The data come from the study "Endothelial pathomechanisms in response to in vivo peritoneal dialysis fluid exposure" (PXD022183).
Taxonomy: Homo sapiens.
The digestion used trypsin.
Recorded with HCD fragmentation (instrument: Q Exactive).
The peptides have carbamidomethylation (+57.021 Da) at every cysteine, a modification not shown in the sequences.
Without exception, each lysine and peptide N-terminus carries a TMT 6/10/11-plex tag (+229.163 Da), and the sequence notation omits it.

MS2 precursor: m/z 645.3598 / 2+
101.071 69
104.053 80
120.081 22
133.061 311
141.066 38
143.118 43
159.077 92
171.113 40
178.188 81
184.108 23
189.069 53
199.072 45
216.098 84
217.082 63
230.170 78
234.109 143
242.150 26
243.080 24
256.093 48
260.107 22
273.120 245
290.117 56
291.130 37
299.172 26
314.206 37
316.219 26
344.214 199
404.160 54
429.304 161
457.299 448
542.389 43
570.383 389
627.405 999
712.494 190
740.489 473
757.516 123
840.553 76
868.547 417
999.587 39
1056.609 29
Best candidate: NIIGLQMGTN
Estimated confidence: 99%
Competing matches: none
PTMs: only the fixed ones; Formula: C52[13C]4H97N14[15N]O17S; Mass error: +3.0 ppm; Matched intensity: 93%; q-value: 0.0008; Protein match: Calponin-1 (CNN1, P51911); Taxon: Homo sapiens; Neutral mass: 1288.705 Da; Termini: one end was not made by the enzyme
Marked peaks: y(1) +N 133.061, y(2) +T 234.109, y(3) +G 291.130, b(1) +N 344.214, b(2) +I 457.299, b(3) +I 570.383, b(4) +G 627.405, b(5) +L 740.489, b(6) +Q 868.547, b(7) +M 999.587, b(8) +G 1056.609, y(2)-H2O 216.098, y(2)-NH3 217.082, y(3)-H2O 273.120, y(4)-H2O 404.160, a(1) 316.219, a(2) 429.304, a(3) 542.389, a(5) 712.494, a(6) 840.553, GT-H2O internal 141.066, IG-CO internal 143.118, GT internal 159.077, IG internal 171.113, MG internal 189.069, LQ internal 242.150, QM internal 260.107, MGT internal 290.117, GLQ internal 299.172, immonium Q 101.071, immonium M 104.053, intact tag 230.170